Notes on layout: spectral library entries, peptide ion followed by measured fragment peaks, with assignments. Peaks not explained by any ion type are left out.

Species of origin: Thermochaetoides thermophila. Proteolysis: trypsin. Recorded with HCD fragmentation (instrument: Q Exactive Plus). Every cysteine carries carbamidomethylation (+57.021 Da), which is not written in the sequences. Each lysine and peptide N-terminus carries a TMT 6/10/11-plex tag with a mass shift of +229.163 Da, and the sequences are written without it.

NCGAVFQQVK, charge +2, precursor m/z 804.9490
(230.17, 100.0) (whole tag);
(316.22, 10.0) (a1);
(344.21, 31.5) (b1);
(376.27, 94.8) (y1);
(475.34, 35.8) (y2);
(476.25, 11.0) (a2);
(504.24, 21.8) (b2);
(561.26, 12.9) (b3);
(603.40, 30.1) (y3);
(604.31, 12.5) (a4);
(632.30, 51.0) (b4);
(703.37, 15.3) (a5);
(731.37, 65.9) (b5);
(731.46, 27.2) (y4);
(795.94, 17.2) (parent-H2O²⁺);
(796.44, 87.3) (parent-NH3²⁺);
(878.44, 43.3) (b6);
(878.53, 66.3) (y5);
(977.60, 28.3) (y6);
(1006.49, 39.9) (b7);
(1105.65, 26.9) (y8);
(1134.55, 50.8) (b8);
(1233.62, 40.4) (b9);
(1265.68, 27.4) (y9)
Match confidence: 99%

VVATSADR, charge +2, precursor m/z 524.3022
(112.09, 7.0) (R-NH3 immonium);
(158.09, 10.4) (y1-NH3);
(175.12, 100.0) (y1);
(230.17, 46.0) (whole tag);
(273.12, 14.1) (y2-NH3);
(301.24, 24.4) (a1);
(329.24, 37.2) (b1);
(344.16, 5.9) (y3-NH3);
(428.31, 23.3) (b2);
(499.34, 19.8) (b3);
(515.30, 20.6) (parent-H2O²⁺);
(549.26, 6.5) (y5);
(600.39, 19.1) (b4);
(620.30, 22.1) (y6);
(669.41, 9.8) (b5-H2O);
(687.42, 22.1) (b5);
(719.37, 57.2) (y7);
(758.46, 12.2) (b6);
(873.49, 73.1) (b7)
Match confidence: 99%

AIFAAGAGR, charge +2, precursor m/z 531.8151
(112.09, 14.8) (R-NH3 immonium);
(158.09, 34.3) (y1-NH3);
(175.12, 61.4) (y1);
(215.11, 41.0) (y2-NH3);
(230.17, 98.3) (whole tag);
(273.21, 38.4) (a1);
(286.15, 18.2) (y3-NH3);
(301.21, 87.8) (b1);
(343.17, 21.9) (y4-NH3);
(360.20, 13.5) (y4);
(386.30, 23.0) (a2);
(414.21, 10.6) (y5-NH3);
(414.29, 67.7) (b2);
(431.24, 21.6) (y5);
(502.27, 33.8) (y6);
(522.81, 29.7) (parent-H2O²⁺);
(561.36, 59.6) (b3);
(632.40, 99.3) (b4);
(649.34, 100.0) (y7);
(703.43, 56.1) (b5);
(760.46, 94.5) (b6);
(762.42, 94.2) (y8);
(803.50, 10.3) (a7);
(831.49, 51.2) (b7);
(888.51, 26.6) (b8)
Match confidence: 99%

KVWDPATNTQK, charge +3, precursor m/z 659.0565
(230.17, 10.8) (whole tag);
(343.75, 4.0) (b2²⁺);
(376.27, 8.6) (y1);
(436.79, 6.3) (b3²⁺);
(494.30, 100.0) (b4²⁺);
(504.33, 6.9) (y2);
(542.83, 3.9) (b5²⁺);
(578.35, 10.5) (b6²⁺);
(605.38, 7.2) (y3);
(628.87, 4.0) (b7²⁺);
(653.05, 7.1) (parent-H2O³⁺);
(653.38, 12.3) (parent-NH3³⁺);
(685.89, 3.7) (b8²⁺);
(719.42, 8.8) (y4);
(736.42, 2.9) (b9²⁺);
(820.47, 9.4) (y5);
(891.51, 3.9) (y6);
(970.55, 3.3) (y7-H2O);
(971.54, 5.3) (y7-NH3);
(987.60, 13.8) (b4);
(988.56, 45.4) (y7);
(1103.59, 3.0) (y8)
Match confidence: 99%